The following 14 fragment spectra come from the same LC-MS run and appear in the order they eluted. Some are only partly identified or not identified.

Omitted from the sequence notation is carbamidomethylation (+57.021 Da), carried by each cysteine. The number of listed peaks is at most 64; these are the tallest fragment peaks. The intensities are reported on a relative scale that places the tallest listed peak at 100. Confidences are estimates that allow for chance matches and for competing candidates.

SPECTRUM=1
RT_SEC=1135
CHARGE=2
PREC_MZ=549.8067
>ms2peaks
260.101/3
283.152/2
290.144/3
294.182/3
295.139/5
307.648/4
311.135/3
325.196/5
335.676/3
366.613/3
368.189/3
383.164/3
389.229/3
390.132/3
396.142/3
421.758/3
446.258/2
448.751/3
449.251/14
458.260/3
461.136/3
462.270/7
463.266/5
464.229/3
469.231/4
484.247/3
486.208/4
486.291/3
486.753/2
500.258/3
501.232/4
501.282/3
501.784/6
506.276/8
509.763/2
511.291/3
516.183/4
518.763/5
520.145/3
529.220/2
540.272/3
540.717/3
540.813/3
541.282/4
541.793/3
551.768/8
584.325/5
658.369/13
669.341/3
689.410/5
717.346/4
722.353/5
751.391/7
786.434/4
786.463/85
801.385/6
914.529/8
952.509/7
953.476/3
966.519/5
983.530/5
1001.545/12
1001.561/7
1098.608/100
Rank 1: PSQPARPAFK [99%]
Backbone bonds with an ion: 7 of 9
Taxon: Caulobacter vibrioides
Order not shown by the fragments: A5-R6, P7-A8
Ions assigned: [(294.182, "y(2)"), (462.270, "y(4)"), (689.410, "y(6)"), (786.463, "y(7)"), (914.529, "y(8)"), (1001.561, "y(9)"), (501.282, "y(9)^2"), (952.509, "b(9)"), (449.251, "y(8)-17^2"), (983.530, "y(9)-18"), (295.139, "b(3)-18"), (1098.608, "prec")]

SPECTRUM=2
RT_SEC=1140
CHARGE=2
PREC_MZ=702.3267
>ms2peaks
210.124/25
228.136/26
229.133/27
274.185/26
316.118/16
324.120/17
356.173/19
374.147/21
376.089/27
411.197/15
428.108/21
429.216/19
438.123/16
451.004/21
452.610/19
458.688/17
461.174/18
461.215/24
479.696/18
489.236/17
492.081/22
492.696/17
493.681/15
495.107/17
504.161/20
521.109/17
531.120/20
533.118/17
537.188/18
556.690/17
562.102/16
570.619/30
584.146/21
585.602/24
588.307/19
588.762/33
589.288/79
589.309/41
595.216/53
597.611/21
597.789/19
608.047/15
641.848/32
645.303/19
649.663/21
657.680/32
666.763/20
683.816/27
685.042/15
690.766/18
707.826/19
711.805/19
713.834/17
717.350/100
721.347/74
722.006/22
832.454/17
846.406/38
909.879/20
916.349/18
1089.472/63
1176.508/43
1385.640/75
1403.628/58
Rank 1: NLSNEEQADQ(+0.98)VR [60%] or NLSNEEQ(+0.98)ADQVR [40%]
Taxon: Caulobacter vibrioides
Ions assigned, taking the likeliest candidate: [(274.185, "y(2)"), (589.288, "y(5)"), (717.350, "y(6)"), (846.406, "y(7)"), (1089.472, "y(9)"), (1176.508, "y(10)"), (588.762, "y(10)^2"), (645.303, "y(11)^2"), (228.136, "b(2)"), (429.216, "b(4)"), (210.124, "b(2)-18"), (411.197, "b(4)-18")]

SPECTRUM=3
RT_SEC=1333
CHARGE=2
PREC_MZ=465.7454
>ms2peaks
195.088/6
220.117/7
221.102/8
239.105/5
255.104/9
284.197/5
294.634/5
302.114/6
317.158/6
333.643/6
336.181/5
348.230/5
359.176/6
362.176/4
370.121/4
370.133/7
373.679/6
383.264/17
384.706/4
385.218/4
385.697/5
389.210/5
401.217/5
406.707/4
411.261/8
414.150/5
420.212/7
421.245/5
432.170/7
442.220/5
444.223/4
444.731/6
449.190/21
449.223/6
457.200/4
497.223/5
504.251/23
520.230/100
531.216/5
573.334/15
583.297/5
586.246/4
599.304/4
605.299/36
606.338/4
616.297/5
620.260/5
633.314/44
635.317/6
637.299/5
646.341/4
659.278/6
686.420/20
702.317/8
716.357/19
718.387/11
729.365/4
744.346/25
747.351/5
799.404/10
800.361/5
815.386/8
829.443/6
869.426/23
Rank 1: TLT(-18.01)IACNR [85%] or none of these [15%]
Backbone bonds with an ion: 5 of 7
Taxon: Caulobacter vibrioides
Order not shown by the fragments: C6-R8
Ions assigned: [(449.190, "y(3)"), (520.230, "y(4)"), (633.314, "y(5)"), (317.158, "y(5)^2"), (716.357, "y(6)"), (829.443, "y(7)"), (411.261, "b(4)"), (432.170, "y(3)-17"), (616.297, "y(5)-17"), (406.707, "y(7)-17^2"), (383.264, "a(4)")]

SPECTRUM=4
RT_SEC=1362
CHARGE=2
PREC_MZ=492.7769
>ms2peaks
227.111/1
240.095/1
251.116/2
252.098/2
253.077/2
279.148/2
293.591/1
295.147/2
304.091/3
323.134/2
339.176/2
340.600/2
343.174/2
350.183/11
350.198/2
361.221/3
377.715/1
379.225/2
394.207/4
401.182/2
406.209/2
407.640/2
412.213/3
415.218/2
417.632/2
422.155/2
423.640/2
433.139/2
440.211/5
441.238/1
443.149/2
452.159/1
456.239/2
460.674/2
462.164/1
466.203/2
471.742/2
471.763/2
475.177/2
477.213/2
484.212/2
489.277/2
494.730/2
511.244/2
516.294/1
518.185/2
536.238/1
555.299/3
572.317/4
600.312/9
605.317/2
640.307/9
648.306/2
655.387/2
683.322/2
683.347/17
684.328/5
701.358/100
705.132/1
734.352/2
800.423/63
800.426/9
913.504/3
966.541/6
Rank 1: ALVET(-18.01)GAVSR [75%] or ALVE(-18.01)TGAVSR [15%]
Taxon: Caulobacter vibrioides
Ions assigned, taking the likeliest candidate: [(361.221, "y(3)"), (489.277, "y(5)"), (572.317, "y(6)"), (701.358, "y(7)"), (800.426, "y(8)"), (913.504, "y(9)"), (683.347, "y(7)-18"), (684.328, "y(7)-17")]

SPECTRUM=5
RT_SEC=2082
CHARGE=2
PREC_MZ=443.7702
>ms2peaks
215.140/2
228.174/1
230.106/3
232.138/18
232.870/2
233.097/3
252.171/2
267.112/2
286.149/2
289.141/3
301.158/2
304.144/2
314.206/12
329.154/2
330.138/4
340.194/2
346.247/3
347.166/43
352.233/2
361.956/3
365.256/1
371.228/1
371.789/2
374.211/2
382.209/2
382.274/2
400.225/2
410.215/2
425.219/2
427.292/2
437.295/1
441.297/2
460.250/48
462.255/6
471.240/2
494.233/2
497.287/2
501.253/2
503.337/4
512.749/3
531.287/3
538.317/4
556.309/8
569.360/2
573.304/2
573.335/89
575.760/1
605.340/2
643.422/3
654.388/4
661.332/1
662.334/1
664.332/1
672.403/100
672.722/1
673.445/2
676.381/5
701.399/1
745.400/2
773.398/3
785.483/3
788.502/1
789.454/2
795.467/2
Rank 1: TLVLLN(+0.98)GR [90%] or TLVLIN(+0.98)GR [5%]
Backbone bonds with an ion: 6 of 7
Order not shown by the fragments: G7-R8
Ions assigned, taking the likeliest candidate: [(232.138, "y(2)"), (347.166, "y(3)"), (460.250, "y(4)"), (573.335, "y(5)"), (672.403, "y(6)"), (785.483, "y(7)"), (215.140, "b(2)"), (314.206, "b(3)"), (427.292, "b(4)"), (329.154, "y(3)-18"), (330.138, "y(3)-17"), (556.309, "y(5)-17")]

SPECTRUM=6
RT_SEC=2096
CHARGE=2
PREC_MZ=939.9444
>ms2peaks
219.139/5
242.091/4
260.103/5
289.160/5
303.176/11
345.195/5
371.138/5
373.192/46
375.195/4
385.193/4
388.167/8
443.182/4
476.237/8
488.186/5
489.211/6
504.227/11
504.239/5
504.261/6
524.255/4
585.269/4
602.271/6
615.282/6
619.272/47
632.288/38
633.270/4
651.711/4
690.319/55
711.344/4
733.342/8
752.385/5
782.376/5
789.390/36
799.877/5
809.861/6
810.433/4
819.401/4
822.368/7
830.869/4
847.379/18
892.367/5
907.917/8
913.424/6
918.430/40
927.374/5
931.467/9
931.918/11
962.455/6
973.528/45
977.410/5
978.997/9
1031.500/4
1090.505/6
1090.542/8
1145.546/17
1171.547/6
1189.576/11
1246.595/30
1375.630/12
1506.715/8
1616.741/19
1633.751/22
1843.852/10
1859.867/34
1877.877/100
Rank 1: MIQMQTNLEVADNSGAR selected as M+1 [90%]
Backbone bonds with an ion: 12 of 16
Taxon: Caulobacter vibrioides
Order not shown by the fragments: M1-I2, N13-S14, G15-R17
Ions assigned: [(303.176, "y(3)"), (504.261, "y(5)"), (619.272, "y(6)"), (690.319, "y(7)"), (789.390, "y(8)"), (918.430, "y(9)"), (1031.500, "y(10)"), (1145.546, "y(11)"), (1246.595, "y(12)"), (1633.751, "y(15)"), (373.192, "b(3)"), (504.227, "b(4)"), (632.288, "b(5)"), (733.342, "b(6)"), (847.379, "b(7)"), (615.282, "y(12)-17^2"), (1616.741, "y(15)-17"), (1171.547, "b(10)-17"), (345.195, "a(3)"), (476.237, "a(4)"), (1877.877, "prec"), (260.103, "int(QM)"), (388.167, "int(QMQ)"), (489.211, "int(QMQT)")]

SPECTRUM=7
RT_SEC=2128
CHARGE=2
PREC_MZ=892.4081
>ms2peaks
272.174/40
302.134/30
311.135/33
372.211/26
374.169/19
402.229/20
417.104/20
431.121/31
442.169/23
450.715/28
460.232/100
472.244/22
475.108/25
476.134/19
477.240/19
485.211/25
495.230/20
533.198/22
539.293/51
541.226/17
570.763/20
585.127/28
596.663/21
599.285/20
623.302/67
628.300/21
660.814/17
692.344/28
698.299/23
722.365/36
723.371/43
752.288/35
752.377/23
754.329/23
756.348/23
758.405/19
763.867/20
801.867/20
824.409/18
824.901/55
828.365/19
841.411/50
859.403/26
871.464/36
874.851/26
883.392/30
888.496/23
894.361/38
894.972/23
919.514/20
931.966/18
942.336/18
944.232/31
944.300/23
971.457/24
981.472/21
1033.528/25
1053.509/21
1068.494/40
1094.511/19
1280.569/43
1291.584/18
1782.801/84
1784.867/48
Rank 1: TLGQDEASCVVYGMPR selected as M+1 [45%] or TLGQ(+0.98)DEASCVVYGMPR [40%] or none of these [15%]
Taxon: Caulobacter vibrioides
Ions assigned, taking the likeliest candidate: [(272.174, "y(2)"), (460.232, "y(4)"), (623.302, "y(5)"), (722.365, "y(6)"), (981.472, "y(8)"), (1068.494, "y(9)"), (756.348, "y(13)^2"), (841.411, "y(15)^2"), (698.299, "b(7)-17"), (883.392, "prec-17^2"), (723.371, "y(6) isotope")]

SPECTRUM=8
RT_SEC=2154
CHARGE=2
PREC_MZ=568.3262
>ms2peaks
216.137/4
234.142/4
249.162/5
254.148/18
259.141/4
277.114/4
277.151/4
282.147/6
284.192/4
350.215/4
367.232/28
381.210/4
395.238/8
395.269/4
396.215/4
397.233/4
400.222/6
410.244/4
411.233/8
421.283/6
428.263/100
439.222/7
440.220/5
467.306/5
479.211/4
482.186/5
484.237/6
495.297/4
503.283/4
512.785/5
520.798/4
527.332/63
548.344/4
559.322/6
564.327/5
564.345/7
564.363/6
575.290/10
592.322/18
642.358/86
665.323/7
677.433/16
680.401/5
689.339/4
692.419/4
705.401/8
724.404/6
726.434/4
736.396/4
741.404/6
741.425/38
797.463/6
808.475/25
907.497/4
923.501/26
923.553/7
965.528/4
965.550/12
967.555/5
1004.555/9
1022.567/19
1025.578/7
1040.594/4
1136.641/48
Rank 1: no reliable match

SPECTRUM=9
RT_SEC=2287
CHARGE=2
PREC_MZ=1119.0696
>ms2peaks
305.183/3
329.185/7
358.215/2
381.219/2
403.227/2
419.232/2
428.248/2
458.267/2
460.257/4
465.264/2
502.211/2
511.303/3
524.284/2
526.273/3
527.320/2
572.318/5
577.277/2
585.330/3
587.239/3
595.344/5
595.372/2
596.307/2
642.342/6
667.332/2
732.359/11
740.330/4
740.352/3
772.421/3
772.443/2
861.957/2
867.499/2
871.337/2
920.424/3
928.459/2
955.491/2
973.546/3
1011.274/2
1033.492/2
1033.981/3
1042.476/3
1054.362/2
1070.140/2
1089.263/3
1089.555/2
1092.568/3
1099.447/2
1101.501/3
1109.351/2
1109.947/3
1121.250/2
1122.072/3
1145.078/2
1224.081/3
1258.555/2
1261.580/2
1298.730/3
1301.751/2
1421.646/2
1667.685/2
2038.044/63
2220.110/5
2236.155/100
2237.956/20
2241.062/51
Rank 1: unidentified

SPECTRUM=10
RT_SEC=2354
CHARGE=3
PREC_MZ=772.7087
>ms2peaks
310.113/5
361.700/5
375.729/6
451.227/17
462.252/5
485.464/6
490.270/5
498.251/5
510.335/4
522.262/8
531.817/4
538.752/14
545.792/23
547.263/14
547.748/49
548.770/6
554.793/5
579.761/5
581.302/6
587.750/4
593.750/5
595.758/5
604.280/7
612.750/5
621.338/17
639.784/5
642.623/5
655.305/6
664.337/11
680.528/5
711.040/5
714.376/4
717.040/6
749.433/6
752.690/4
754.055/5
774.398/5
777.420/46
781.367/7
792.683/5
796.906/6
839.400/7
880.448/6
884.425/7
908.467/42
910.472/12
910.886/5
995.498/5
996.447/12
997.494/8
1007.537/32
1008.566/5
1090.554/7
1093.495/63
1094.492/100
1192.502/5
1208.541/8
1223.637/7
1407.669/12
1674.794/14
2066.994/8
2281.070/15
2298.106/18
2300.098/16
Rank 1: LGDHVAAIMVTNPN(+0.98)TCGLFER [40%] or LGDHVAAIMVTN(+0.98)PNTCGLFER [30%] or LGDHVAAIMVTNPNTCGLFER selected as M+1 [20%]
Taxon: Caulobacter vibrioides
Ions assigned, taking the likeliest candidate: [(451.227, "y(3)"), (621.338, "y(5)"), (781.367, "y(6)"), (1094.492, "y(9)"), (547.748, "y(9)^2"), (1208.541, "y(10)"), (655.305, "y(11)^2"), (522.262, "b(5)"), (664.337, "b(7)"), (777.420, "b(8)"), (908.467, "b(9)"), (1007.537, "b(10)"), (554.793, "b(11)^2"), (538.752, "y(9)-18^2"), (595.758, "y(10)-18^2"), (1093.495, "y(20)-17^2"), (1090.554, "b(11)-18"), (545.792, "b(11)-18^2"), (839.400, "b(16)-18^2"), (749.433, "a(8)"), (310.113, "int(GDH)")]

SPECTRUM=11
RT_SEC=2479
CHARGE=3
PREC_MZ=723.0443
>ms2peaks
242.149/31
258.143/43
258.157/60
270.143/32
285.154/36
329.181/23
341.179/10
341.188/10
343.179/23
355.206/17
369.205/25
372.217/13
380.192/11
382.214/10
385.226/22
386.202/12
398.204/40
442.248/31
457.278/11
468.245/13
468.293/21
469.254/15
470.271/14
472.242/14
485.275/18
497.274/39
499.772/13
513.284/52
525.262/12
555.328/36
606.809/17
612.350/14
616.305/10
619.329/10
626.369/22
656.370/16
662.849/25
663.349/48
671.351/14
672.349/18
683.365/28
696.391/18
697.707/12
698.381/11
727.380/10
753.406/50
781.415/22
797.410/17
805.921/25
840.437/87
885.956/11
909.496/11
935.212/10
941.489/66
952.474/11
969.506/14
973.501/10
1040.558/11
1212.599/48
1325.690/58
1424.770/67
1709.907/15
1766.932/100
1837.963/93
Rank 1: QGKVINTEADVGGWPELPAGK selected as M+1 [20%] or EREQIKSLNNQFASFIDK [15%] or none of these [65%]
Ions assigned, taking the likeliest candidate: [(372.217, "y(4)"), (941.489, "b(9)"), (1212.599, "b(12)"), (606.809, "b(12)^2"), (258.143, "y(3)-17"), (973.501, "b(19)-17^2")]

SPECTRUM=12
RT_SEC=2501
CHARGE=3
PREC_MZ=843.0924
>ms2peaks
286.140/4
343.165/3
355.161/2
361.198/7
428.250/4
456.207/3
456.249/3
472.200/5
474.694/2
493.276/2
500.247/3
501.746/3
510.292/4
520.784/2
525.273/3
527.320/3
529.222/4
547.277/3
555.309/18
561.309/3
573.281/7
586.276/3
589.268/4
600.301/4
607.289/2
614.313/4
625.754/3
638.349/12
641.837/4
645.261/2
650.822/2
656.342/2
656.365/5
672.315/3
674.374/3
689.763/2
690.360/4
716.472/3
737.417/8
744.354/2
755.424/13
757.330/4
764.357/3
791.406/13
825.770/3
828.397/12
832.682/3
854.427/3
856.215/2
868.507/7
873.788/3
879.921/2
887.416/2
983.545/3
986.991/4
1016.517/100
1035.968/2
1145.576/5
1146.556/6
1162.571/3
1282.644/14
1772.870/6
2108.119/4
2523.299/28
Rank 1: VLDGAVTVLDGN(+0.98)AGVEPQTETVWR [85%] or none of these [15%]
Backbone bonds with an ion: 13 of 23
Taxon: Caulobacter vibrioides
Order not shown by the fragments: V1-A5, N12-V15, P17-Q18, T21-V22, W23-R24
Ions assigned: [(361.198, "y(2)"), (561.309, "y(4)"), (690.360, "y(5)"), (791.406, "y(6)"), (1016.517, "y(8)"), (1145.576, "y(9)"), (573.281, "y(9)^2"), (744.354, "y(13)^2"), (1772.870, "y(16)"), (986.991, "y(18)^2"), (456.249, "b(5)"), (555.309, "b(6)"), (656.365, "b(7)"), (755.424, "b(8)"), (868.507, "b(9)"), (983.545, "b(10)"), (500.247, "y(8)-17^2"), (614.313, "y(10)-17^2"), (764.357, "y(14)-17^2"), (638.349, "b(7)-18"), (737.417, "b(8)-18"), (428.250, "a(5)"), (527.320, "a(6)"), (286.140, "int(LDG)"), (355.161, "int(EPQ)"), (456.207, "int(EPQT)")]

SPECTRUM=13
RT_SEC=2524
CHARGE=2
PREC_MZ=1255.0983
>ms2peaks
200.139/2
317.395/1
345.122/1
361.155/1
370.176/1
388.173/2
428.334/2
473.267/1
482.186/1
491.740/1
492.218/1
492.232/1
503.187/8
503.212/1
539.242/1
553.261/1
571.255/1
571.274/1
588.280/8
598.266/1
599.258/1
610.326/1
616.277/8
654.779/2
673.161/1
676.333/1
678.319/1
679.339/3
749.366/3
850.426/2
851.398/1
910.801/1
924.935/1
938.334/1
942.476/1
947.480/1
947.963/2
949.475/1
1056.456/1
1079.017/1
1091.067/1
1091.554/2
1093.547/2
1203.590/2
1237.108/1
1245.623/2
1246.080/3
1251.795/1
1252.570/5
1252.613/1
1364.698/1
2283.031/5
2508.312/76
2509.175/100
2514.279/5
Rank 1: NLCN(+0.98)IPCSALLSSDITASVNCAK [55%] or N(+0.98)LCNIPCSALLSSDITASVNCAK [30%]
Taxon: Gallus gallus
Ions assigned, taking the likeliest candidate: [(492.218, "y(4)"), (678.319, "y(6)"), (749.366, "y(7)"), (1252.570, "y(12)"), (388.173, "b(3)"), (503.187, "b(4)"), (616.277, "b(5)"), (361.155, "y(3)-17"), (598.266, "b(5)-18"), (599.258, "b(5)-17"), (200.139, "a(2)"), (588.280, "a(5)"), (1246.080, "prec-18^2")]

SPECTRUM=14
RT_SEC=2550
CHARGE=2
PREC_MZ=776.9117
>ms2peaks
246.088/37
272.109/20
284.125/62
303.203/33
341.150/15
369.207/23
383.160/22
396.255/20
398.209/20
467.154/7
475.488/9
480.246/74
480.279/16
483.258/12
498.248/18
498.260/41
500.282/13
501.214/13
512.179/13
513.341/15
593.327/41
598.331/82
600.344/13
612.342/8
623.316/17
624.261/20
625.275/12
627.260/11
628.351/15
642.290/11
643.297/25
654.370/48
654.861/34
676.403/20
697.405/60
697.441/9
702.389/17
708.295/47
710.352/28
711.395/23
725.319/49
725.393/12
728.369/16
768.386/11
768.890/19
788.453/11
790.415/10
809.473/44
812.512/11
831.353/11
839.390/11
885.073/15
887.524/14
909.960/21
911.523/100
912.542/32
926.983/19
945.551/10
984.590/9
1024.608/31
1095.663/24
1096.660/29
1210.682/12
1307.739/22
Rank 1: MNPDAITLVVVAD(-18.01)GR [80%] or none of these [20%]
Ions assigned: [(598.331, "y(6)"), (697.405, "y(7)"), (911.523, "y(9)"), (1024.608, "y(10)"), (1095.663, "y(11)"), (1210.682, "y(12)"), (1307.739, "y(13)"), (654.370, "y(13)^2"), (711.395, "y(14)^2"), (246.088, "b(2)"), (642.290, "b(6)"), (383.160, "y(4)-17"), (702.389, "y(14)-18^2"), (512.179, "b(5)-17"), (625.275, "b(6)-17"), (725.319, "b(7)-18"), (839.390, "b(8)-17"), (768.386, "prec-17^2"), (284.125, "int(PDA)"), (768.890, "prec-17^2 isotope"), (1096.660, "y(11) isotope")]

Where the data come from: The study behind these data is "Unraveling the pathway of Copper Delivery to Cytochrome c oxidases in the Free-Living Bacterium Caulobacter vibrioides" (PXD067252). The sample originates from Caulobacter vibrioides NA1000. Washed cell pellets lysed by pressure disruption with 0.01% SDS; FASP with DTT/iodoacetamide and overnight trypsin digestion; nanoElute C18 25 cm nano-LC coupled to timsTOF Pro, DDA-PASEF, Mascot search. Conditions of this sample: strain: NA1000; material: whole cells. Enzyme used for proteolysis: trypsin. The measurements were made on timsTOF Pro.